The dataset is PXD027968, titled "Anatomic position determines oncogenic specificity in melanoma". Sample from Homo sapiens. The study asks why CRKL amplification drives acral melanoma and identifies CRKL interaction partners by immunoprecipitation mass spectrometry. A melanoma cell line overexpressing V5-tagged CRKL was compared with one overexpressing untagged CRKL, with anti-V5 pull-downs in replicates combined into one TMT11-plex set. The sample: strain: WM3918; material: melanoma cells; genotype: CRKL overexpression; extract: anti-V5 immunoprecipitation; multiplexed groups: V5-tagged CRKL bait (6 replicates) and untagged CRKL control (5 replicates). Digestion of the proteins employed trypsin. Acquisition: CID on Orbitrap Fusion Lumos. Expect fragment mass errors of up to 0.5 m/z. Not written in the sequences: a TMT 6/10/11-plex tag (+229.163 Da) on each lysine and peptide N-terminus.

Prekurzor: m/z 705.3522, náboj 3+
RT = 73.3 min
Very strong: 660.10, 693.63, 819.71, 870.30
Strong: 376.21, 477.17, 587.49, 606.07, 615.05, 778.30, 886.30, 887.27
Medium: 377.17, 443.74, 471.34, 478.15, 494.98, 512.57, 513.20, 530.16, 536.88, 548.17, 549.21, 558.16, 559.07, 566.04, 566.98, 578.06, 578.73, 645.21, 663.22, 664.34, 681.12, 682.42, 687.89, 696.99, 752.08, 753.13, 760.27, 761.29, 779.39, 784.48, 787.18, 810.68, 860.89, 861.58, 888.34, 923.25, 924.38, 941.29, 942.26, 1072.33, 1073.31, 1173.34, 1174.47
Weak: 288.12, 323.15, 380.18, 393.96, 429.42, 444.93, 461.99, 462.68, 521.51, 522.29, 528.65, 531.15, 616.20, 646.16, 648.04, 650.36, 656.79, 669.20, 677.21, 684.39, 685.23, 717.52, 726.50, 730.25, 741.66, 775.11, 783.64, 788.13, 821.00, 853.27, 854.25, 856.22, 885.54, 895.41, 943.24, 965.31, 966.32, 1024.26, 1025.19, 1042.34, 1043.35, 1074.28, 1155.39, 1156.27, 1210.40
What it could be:
#1 DNGVDGVWTYDDATK | 99%
Modifications: only the fixed ones
Formula: C87[13C]8H142N20[15N]2O32
Precursor mass error: -1.0 ppm
Intensity explained: 52%
Backbone bonds with an ion: 10 of 14
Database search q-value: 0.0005
Measured neutral mass: 2113.035 Da
Cleavage: one end was not made by the enzyme
Matched peaks: 376.21 -> y1, 477.17 -> y2, 548.17 -> y3, 663.22 -> y4, 778.30 -> y5, 941.29 -> y6, 1042.34 -> y7, 730.25 -> b5, 787.18 -> b6, 886.30 -> b7, 443.74 -> b7++, 1072.33 -> b8, 536.88 -> b8++, 1173.34 -> b9, 587.49 -> b9++, 819.71 -> b13++, 870.30 -> b14++, 530.16 -> y3-H2O, 645.21 -> y4-H2O, 760.27 -> y5-H2O, 1155.39 -> b9-H2O, 606.07 -> y8-NH3++ or y8-H2O++, 615.05 -> b4 or y8++, 377.17 -> y1 isotope, 478.15 -> y2 isotope, 549.21 -> y3 isotope, 779.39 -> y5 isotope, 788.13 -> b6 isotope, 942.26 -> y6 isotope, 1043.35 -> y7 isotope